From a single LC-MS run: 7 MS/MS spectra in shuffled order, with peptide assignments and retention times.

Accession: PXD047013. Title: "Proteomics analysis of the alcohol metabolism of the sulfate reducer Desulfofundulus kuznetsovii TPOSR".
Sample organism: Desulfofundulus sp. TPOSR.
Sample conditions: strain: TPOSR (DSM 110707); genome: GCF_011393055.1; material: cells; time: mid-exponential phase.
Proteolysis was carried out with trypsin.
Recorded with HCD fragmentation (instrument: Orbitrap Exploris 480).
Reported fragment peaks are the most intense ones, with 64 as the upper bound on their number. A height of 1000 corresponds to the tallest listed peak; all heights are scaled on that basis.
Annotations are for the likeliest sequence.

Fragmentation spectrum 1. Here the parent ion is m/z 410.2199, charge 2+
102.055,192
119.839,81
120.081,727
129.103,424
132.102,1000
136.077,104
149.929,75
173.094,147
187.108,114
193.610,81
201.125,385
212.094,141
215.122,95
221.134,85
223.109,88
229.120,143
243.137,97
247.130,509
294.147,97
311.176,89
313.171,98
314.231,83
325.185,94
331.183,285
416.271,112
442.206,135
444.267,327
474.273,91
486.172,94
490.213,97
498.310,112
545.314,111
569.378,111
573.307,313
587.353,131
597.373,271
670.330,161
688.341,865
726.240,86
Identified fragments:
* 132.102 = y1 +I
* 247.130 = y2 +D
* 331.183 = b3 +KAM
* 444.267 = b4 +L
* 573.307 = b5 +E
* 688.341 = b6 +D
* 229.120 = y2-H2O
* 313.171 = b3-H2O
* 670.330 = b6-H2O
* 416.271 = a4
* 545.314 = a5
* 243.137 = internal LE
* 102.055 = imm. E
Peptide: KAMLEDI
Confidence in the match: 90%
Competing matches: nothing close
RT: 23.1 min

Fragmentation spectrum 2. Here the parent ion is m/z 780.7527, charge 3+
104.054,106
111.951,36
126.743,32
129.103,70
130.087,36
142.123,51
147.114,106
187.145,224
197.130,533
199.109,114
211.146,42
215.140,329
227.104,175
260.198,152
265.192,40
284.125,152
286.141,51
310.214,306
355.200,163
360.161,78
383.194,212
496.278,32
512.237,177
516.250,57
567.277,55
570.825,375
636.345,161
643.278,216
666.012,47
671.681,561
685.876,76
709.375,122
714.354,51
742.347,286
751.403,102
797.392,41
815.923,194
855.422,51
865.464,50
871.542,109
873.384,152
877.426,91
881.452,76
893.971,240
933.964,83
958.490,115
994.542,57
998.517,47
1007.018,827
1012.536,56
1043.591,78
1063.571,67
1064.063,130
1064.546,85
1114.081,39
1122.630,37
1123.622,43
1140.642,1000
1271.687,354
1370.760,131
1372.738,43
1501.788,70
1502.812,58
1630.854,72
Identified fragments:
* 147.114 = y1 +K
* 260.198 = y2 +I
* 871.542 = y7
* 1043.591 = y9 +GD
* 1140.642 = y10 +P
* 570.825 = y10^2+
* 1271.687 = y11 +M
* 636.345 = y11^2+
* 1370.760 = y12 +V
* 685.876 = y12^2+
* 1501.788 = y13 +M
* 751.403 = y13^2+
* 1630.854 = y14 +E
* 815.923 = y14^2+
* 865.464 = y15^2+ +V
* 893.971 = y16^2+ +G
* 958.490 = y17^2+ +E
* 1007.018 = y18^2+ +P
* 671.681 = y18^3+
* 1063.571 = y19^2+ +L
* 709.375 = y19^3+
* 1114.081 = y20^2+ +T
* 215.140 = b2 +IT
* 129.103 = y1-H2O
* 130.087 = y1-NH3
* 1122.630 = y10-H2O
* 1123.622 = y10-NH3
* 197.130 = b2-H2O
* 310.214 = b3-H2O
* 187.145 = a2
* 199.109 = internal PE-CO
* 211.146 = internal LP
* 227.104 = internal PE
* 284.125 = internal PEG
* 286.141 = internal EGV
* 360.161 = internal VEM
* 383.194 = internal PEGV
* 512.237 = internal PEGVE
* 643.278 = internal PEGVEM
* 104.054 = imm. M
Peptide: ITLPEGVEMVMPGDNVRLEIK
Confidence in the match: 99%
Competing matches: nothing close
RT: 39.6 min

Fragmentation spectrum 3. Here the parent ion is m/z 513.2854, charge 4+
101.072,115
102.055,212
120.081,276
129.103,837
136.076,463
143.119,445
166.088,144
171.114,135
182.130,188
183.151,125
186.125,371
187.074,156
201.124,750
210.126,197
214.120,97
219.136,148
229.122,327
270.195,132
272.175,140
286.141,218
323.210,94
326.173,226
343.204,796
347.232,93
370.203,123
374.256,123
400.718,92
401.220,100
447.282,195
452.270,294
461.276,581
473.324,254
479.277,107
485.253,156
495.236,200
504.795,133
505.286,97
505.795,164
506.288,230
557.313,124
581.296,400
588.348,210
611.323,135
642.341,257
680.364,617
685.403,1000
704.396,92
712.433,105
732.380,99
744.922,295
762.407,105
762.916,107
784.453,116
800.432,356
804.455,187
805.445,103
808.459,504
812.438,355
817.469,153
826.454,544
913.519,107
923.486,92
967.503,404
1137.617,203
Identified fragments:
* 374.256 = y3 +ARK
* 473.324 = y4 +V
* 588.348 = y5 +D
* 685.403 = y6 +P
* 343.204 = y6^2+
* 800.432 = y7 +D
* 400.718 = y7^2+
* 913.519 = y8 +I
* 505.795 = y9^2+ +P
* 744.922 = y14^2+
* 826.454 = y15^2+ +Y
* 229.122 = b2 +VE
* 286.141 = b3 +G
* 485.253 = b9^2+
* 1137.617 = b11 +AP
* 129.103 = y1-H2O
* 967.503 = y18-NH3^2+
* 201.124 = a2
* 326.173 = internal PID
* 102.055 = imm. E
* 136.076 = imm. Y
Peptide: VEGLYGRPPAPIDPDVARK
Confidence in the match: 99%
Competing matches: nothing close
RT: 21.0 min

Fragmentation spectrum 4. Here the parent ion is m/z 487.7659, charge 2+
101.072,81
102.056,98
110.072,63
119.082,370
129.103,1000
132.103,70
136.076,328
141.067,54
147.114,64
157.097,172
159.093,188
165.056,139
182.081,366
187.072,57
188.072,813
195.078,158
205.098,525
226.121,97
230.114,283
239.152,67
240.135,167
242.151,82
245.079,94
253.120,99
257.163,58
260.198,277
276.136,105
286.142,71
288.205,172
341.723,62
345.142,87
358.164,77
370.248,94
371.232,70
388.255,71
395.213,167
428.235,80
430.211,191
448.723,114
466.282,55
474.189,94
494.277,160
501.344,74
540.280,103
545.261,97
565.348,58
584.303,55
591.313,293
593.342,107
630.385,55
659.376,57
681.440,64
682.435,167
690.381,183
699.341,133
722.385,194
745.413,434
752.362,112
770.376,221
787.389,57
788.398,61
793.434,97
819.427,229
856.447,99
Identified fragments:
* 132.103 = y1 +L
* 260.198 = y2 +K
* 388.255 = y3 +Q
* 501.344 = y4 +I
* 630.385 = y5 +E
* 745.413 = y6 +D
* 230.114 = b2 +TQ
* 345.142 = b3 +D
* 474.189 = b4 +E
* 370.248 = y3-H2O
* 371.232 = y3-NH3
* 856.447 = y7-NH3
* 428.235 = y7-H2O^2+
* 101.072 = imm. Q
* 102.056 = imm. E
Peptide: TQDEIQKL
Confidence in the match: 99%
Competing matches: nothing close
RT: 16.4 min

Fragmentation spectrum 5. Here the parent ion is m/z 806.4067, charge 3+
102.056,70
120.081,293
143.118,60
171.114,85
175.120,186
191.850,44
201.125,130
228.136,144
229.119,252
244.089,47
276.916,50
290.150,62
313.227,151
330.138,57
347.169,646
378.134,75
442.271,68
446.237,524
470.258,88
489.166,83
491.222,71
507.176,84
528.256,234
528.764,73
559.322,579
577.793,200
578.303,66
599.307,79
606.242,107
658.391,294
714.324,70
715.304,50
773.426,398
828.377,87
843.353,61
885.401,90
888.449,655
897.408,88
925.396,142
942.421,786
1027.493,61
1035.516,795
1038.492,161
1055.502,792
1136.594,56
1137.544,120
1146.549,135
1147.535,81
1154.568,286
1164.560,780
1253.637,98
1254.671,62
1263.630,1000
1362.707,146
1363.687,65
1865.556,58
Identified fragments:
* 175.120 = y1 +R
* 290.150 = y2 +D
* 347.169 = y3 +G
* 446.237 = y4 +V
* 559.322 = y5 +L
* 658.391 = y6 +V
* 773.426 = y7 +D
* 888.449 = y8 +D
* 1035.516 = y9 +F
* 1164.560 = y10 +E
* 1263.630 = y11 +V
* 1362.707 = y12 +V
* 171.114 = b2 +VA
* 228.136 = b3 +G
* 470.258 = b5 +IE
* 599.307 = b6 +E
* 828.377 = b9 +DGG
* 942.421 = b10 +N
* 1055.502 = b11 +L
* 1154.568 = b12 +V
* 1253.637 = b13 +V
* 330.138 = y3-NH3
* 1146.549 = y10-H2O
* 1147.535 = y10-NH3
* 925.396 = b10-NH3
* 1137.544 = b12-NH3
* 143.118 = a2
* 442.271 = a5
* 201.125 = internal VE-CO
* 229.119 = internal VE
* 378.134 = internal FDD
* 507.176 = internal EFDD
* 102.056 = imm. E
* 120.081 = imm. F
Peptide: VAGIEEDGGNLVVEFDDVLVGDR
Confidence in the match: 99%
Competing matches: nothing close
RT: 52.4 min

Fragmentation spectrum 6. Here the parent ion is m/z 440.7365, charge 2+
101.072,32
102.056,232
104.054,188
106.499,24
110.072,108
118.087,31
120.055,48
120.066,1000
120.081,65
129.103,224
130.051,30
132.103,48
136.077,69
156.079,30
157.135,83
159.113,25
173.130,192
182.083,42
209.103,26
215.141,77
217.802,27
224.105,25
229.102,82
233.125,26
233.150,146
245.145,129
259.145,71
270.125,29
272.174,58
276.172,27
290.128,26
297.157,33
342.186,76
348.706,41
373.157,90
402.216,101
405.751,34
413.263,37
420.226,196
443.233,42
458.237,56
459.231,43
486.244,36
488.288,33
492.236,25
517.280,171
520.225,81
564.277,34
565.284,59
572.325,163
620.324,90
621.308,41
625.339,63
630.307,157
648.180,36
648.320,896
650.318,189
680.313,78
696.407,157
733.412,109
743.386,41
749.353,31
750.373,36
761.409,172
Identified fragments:
* 120.066 = y1 +T
* 233.150 = y2 +I
* 276.172 = b2 +KF
* 420.226 = b4 +GS
* 517.280 = b5 +P
* 259.145 = b5^2+
* 648.320 = b6 +M
* 761.409 = b7 +I
* 102.056 = y1-H2O
* 215.141 = y2-H2O
* 443.233 = y4-H2O
* 402.216 = b4-H2O
* 630.307 = b6-H2O
* 620.324 = a6
* 733.412 = a7
* 229.102 = internal PM
* 342.186 = internal PMI
* 373.157 = internal GSPM
* 104.054 = imm. M
* 120.081 = imm. F
Peptide: KFGSPMIT
Confidence in the match: 95%
Competing matches: nothing close
RT: 21.0 min

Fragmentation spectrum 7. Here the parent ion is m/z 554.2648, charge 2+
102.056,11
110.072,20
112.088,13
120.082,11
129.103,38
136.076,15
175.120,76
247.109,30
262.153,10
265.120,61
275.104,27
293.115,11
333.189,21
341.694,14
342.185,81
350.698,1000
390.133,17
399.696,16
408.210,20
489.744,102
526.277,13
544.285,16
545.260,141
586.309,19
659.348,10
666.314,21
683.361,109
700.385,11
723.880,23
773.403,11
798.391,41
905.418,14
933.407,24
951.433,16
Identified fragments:
* 175.120 = y1 +R
* 333.189 = y3 +SA
* 700.385 = y6 +PNR
* 350.698 = y6^2+
* 408.210 = y7^2+ +D
* 489.744 = y8^2+ +Y
* 293.115 = b2 +EY
* 933.407 = b8
* 586.309 = y5-NH3
* 683.361 = y6-NH3
* 341.694 = y6-H2O^2+
* 342.185 = y6-NH3^2+
* 798.391 = y7-NH3
* 399.696 = y7-NH3^2+
* 275.104 = b2-H2O
* 390.133 = b3-H2O
* 102.056 = a1
* 265.120 = a2
* 905.418 = a8
* 545.260 = parent-H2O^2+
* 526.277 = internal PNRSA
* 112.088 = imm. R-NH3
* 136.076 = imm. Y
Peptide: EYDPNRSAR
Confidence in the match: 99%
Competing matches: nothing close
RT: 11.1 min